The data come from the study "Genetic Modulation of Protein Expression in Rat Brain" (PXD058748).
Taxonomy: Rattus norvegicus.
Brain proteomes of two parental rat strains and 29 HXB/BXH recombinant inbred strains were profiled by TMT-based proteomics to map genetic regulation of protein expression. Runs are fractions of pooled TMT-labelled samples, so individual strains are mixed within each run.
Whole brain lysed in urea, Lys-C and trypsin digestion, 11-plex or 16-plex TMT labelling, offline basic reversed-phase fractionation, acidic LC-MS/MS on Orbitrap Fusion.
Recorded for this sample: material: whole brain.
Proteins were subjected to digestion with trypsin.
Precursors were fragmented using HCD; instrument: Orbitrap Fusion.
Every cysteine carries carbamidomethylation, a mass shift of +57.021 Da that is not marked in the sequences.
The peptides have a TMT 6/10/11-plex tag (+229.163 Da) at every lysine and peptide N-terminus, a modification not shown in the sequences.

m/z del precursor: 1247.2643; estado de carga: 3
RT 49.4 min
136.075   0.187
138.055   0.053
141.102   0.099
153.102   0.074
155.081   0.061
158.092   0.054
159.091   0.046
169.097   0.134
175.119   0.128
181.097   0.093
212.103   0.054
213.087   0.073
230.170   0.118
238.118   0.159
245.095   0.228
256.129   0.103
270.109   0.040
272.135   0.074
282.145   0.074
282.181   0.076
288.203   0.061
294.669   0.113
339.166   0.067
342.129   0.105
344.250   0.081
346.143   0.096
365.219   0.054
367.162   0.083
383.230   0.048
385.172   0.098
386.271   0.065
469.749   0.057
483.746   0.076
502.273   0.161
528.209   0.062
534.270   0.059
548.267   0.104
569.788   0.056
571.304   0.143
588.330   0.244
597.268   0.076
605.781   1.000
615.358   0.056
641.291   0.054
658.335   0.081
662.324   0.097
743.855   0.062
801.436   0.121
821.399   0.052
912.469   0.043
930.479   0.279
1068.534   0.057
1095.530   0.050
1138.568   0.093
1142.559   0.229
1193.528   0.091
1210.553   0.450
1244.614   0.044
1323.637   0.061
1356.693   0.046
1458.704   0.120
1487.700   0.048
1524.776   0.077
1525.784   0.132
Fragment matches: 605.781 b8 2+; 1210.553 b8; 930.479 y8; 588.330 b3; 1142.559 y10; 245.095 int(PM[Oxidation]); 136.075 imm Y; 502.273 y5; 238.118 int(TPG-H2O); 571.304 b3-NH3; 169.097 int(PA); 1525.784 y14 13C; 175.119 y1; 801.436 y7; 230.170 cleaved tag; 294.669 b3 2+; 342.129 int(PDE); 548.267 b7 2+; 256.129 int(TPG); 141.102 int(PA-CO); 385.172 int(PGTE); 662.324 b9 2+; 346.143 int(PM[Oxidation]T); 1193.528 b8-NH3; 658.335 b4-NH3; 1524.776 y14; 597.268 b8-NH3 2+; 282.181 int(PAL); 483.746 b6 2+; 272.135 y2-NH3; 213.087 int(PD); 386.271 b1; 528.209 int(PDEW); 743.855 b10 2+; 1323.637 b9; 155.081 int(PG); 615.358 y6; 158.092 y1-NH3; 641.291 int(PDEWL); 821.399 b5-NH3; 1095.530 b7; 383.230 int(PALT); 1356.693 y12; 159.091 imm W; 912.469 y8-H2O
Top hit: RSDSYQEDIYPM[Oxidation]TPGTEPALTPDEWLGGVNR (high)
Modified residues: oxidation on M12 | Calculated monoisotopic mass: 3738.7675 Da | Precursor error: +1.0 ppm | Share of listed intensity explained: 82% | Residues whose order the peaks leave open: S2-D3, S4-Q6, P11-E17, P18-A19, L20-T21, P22-D23, G27-N30